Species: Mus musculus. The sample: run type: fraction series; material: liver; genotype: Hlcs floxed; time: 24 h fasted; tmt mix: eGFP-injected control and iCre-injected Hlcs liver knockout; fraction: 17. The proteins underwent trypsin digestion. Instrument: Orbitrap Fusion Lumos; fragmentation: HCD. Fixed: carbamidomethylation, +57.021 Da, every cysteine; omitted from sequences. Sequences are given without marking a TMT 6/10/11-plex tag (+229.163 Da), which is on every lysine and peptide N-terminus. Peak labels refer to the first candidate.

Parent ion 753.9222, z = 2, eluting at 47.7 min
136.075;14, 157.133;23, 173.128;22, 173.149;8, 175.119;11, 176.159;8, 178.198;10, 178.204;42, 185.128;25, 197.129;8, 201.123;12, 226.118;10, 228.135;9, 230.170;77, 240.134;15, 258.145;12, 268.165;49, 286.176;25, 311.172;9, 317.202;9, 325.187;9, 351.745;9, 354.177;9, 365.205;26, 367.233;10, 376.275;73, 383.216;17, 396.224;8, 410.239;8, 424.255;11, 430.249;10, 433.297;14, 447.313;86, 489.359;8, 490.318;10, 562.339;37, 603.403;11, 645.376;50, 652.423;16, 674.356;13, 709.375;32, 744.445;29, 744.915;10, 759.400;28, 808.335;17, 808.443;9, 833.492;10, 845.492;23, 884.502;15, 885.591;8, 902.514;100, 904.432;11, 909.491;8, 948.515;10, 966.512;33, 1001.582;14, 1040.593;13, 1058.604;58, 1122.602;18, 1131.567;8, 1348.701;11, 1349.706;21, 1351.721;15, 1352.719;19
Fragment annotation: 230.170 -> cleaved tag; 317.202 -> b1; 376.275 -> y1; 490.318 -> y2; 603.403 -> y3; 674.356 -> b4; 744.915 -> precursor-H2O++; 833.492 -> y5; 948.515 -> y6; 1131.567 -> b8
Proposed sequence: SLEN[Deamidated]ETLNK (more likely than not)
Neutral mass: 1505.830 Da